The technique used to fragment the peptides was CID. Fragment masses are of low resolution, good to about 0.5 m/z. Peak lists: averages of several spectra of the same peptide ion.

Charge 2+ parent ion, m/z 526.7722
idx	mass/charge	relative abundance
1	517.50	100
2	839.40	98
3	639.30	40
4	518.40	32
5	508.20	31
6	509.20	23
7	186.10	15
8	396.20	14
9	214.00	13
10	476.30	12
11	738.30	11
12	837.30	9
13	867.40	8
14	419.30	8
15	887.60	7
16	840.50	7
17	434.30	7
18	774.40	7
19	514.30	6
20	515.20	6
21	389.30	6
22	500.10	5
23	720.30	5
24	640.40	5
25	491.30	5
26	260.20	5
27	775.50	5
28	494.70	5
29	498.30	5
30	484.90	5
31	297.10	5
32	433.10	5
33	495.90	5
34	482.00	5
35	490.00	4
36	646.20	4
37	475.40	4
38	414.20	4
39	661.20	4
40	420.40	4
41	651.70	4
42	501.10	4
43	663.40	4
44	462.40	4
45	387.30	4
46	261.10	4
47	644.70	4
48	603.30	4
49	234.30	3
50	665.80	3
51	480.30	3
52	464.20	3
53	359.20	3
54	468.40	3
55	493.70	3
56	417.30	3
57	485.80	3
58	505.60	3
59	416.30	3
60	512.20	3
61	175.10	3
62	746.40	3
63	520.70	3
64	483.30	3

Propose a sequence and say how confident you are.
NVTVYSNQK
P(correct): 99%

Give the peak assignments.
186.10 is a2, 214.00 is b2, 297.10 is b3-H2O, 389.30 is y3, 396.20 is b4-H2O, 414.20 is b4, 476.30 is y4, 517.50 is precursor-H2O++, 639.30 is y5, 640.40 is y5 M+1, 720.30 is y6-H2O, 738.30 is y6, 839.40 is y7, 840.50 is y7 M+1

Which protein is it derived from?
Uncharacterized protein C2F7.07c (SPAC2F7.07c, Q09698), residues 218 to 226.